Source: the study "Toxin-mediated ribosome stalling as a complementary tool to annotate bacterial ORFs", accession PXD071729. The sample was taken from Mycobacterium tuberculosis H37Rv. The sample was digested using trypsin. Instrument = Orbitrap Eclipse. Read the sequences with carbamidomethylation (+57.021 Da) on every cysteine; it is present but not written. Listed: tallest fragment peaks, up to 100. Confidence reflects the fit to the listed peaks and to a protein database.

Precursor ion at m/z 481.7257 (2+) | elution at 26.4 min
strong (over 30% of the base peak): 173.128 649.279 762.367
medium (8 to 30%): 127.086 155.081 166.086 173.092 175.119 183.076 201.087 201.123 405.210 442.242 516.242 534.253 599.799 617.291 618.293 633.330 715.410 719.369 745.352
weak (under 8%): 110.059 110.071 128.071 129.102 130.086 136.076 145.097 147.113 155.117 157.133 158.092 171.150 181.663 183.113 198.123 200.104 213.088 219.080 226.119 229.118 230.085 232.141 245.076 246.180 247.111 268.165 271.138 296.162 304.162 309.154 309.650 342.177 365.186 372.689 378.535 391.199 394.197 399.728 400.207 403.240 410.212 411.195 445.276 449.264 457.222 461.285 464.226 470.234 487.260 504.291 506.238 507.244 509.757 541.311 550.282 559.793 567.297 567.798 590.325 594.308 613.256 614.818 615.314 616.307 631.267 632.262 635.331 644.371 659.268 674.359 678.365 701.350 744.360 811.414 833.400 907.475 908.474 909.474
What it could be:
1. EAIDETER, high
Modifications: none; Measured neutral mass: 961.437 Da; Residues the ladder does not order: none
Peak labels: 158.092 (y_1-NH3), 173.092 (a_2), 175.119 (y_1), 183.076 (b_2-H2O), 201.087 (b_2), 201.123 (internal ID-CO), 229.118 (internal ID), 245.076 (internal DE), 296.162 (b_3-H2O), 304.162 (y_2), 405.210 (y_3), 516.242 (y_4-H2O), 534.253 (y_4), 631.267 (y_5-H2O), 649.279 (y_5), 744.360 (y_6-H2O), 762.367 (y_6), 833.400 (y_7)